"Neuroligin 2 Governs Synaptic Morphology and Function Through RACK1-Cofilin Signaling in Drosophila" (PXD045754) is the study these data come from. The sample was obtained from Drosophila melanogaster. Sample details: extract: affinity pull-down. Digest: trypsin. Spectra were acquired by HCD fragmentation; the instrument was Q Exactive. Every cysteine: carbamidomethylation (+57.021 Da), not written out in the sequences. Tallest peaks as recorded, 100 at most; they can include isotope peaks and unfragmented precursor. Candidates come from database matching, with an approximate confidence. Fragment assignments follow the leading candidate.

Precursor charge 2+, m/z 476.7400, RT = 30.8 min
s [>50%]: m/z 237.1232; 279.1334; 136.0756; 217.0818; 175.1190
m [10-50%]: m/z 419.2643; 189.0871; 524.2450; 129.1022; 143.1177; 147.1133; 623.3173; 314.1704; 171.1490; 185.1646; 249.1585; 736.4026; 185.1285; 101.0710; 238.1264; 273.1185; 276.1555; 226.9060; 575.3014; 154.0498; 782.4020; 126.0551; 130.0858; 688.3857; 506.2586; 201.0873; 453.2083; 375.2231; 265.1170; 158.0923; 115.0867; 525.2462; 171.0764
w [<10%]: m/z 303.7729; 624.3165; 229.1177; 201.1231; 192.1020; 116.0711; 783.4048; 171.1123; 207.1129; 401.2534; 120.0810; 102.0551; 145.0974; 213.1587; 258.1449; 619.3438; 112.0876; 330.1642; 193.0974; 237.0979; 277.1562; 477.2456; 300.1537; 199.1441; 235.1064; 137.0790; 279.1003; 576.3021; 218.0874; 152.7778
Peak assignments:
102.0551,imm(E)
112.0876,imm(R-NH3)
136.0756,imm(Y)
137.0790,imm(Y) 13C
158.0923,y_1-NH3
175.1190,y_1
189.0871,a_2
217.0818,b_2
218.0874,b_2 13C
273.1185,y_2-NH3
330.1642,b_3
453.2083,y_3
524.2450,y_4
525.2462,y_4 13C
623.3173,y_5
624.3165,y_5 13C
736.4026,y_6
Candidates, best first:
#1 SELVAYDR	very strong
Formula: C41H65N11O15 | Theoretical neutral mass: 951.4662 Da | Mass error: -0.7 ppm | Intensity explained: 34% | Cleavages seen: 5 of 7 | Protein match: Protein purity of essence (poe, Q9VLT5) | Protein positions: 3957-3964 | Neutral mass: 951.465 Da | Order taken from the database: S1-E2, Y6-D7